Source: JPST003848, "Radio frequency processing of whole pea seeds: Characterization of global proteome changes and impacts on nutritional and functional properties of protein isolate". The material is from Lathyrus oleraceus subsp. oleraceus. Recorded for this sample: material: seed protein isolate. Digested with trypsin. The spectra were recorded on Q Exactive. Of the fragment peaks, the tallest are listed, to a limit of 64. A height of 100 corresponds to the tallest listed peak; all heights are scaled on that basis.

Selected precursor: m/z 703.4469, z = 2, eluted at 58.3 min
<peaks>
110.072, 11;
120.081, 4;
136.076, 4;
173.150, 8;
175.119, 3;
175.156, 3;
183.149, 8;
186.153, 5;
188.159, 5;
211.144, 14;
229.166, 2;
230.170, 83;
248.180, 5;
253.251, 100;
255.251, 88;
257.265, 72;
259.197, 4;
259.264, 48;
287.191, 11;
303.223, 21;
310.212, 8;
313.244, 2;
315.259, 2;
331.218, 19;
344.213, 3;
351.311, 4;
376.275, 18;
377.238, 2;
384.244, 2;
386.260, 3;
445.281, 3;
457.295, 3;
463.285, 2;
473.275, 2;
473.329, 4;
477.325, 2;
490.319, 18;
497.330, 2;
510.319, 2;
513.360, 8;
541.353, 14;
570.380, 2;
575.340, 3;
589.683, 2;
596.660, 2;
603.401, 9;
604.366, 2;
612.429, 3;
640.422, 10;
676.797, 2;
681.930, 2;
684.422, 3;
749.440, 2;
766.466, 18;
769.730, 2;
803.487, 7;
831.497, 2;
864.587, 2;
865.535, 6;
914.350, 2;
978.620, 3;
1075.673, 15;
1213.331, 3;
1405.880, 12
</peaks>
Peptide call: [+229.1629]-TPLVYLNK[+229.1629] [99%]
Modifications: a TMT 6/10/11-plex tag on the N-terminus and a TMT 6/10/11-plex tag on K8; Calculated monoisotopic mass: 1404.8746 Da; Precursor mass error: +3.3 ppm; Neutral mass: 1404.879 Da; Stretches of unproven order: none
Peak assignments:
136.076 imm Y
230.170 intact tag
303.223 a1
310.212 int(PLV)
331.218 b1
376.275 y1
473.275 int(PLVY)
490.319 y2
513.360 a3
541.353 b3
603.401 y3
612.429 a4
640.422 b4
749.440 y4-17
766.466 y4
803.487 b5
865.535 y5
978.620 y6
1075.673 y7
1405.880 prec